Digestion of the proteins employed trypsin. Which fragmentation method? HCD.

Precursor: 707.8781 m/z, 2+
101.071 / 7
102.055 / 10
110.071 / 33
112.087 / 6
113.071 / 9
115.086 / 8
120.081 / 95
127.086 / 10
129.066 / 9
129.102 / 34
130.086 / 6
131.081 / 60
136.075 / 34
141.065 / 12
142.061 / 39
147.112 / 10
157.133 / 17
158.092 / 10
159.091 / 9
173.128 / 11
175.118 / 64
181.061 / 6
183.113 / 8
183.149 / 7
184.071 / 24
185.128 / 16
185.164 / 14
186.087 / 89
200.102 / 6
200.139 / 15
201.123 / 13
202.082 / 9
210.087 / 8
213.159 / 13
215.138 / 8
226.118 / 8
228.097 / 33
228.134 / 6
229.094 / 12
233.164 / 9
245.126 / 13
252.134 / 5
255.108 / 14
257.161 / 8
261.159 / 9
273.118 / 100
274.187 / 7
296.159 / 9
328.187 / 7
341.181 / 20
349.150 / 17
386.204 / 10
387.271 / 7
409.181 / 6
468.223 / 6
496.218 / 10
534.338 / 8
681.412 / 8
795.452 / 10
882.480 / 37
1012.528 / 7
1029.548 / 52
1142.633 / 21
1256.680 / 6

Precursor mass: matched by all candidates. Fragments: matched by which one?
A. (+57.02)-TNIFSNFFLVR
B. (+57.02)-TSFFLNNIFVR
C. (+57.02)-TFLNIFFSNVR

(+57.02)-TNIFSNFFLVR, choice A. In terms of matched b and y ions, the counts are 12 for A, 4 for B and 4 for C.

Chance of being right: 0.85
Fragment assignments:
* 112.09 = R-NH3 immonium
* 120.08 = F immonium
* 131.08 = a_1
* 158.09 = y_1-NH3
* 175.12 = y_1
* 184.07 = int SN-H2O
* 185.16 = int LV-CO
* 200.14 = int NI-CO
* 202.08 = int SN
* 213.16 = int LV
* 228.13 = int NI
* 233.16 = int IF-CO
* 245.13 = a_2
* 255.11 = b_2-H2O
* 257.16 = y_2-NH3
* 261.16 = int IF
* 273.12 = b_2
* 274.19 = y_2
* 349.15 = int FSN
* 386.20 = b_3
* 387.27 = y_3
* 496.22 = int FSNF
* 534.34 = y_4
* 681.41 = y_5
* 795.45 = y_6
* 882.48 = y_7
* 1012.53 = y_8-NH3
* 1029.55 = y_8
* 1142.63 = y_9
* 1256.68 = y_10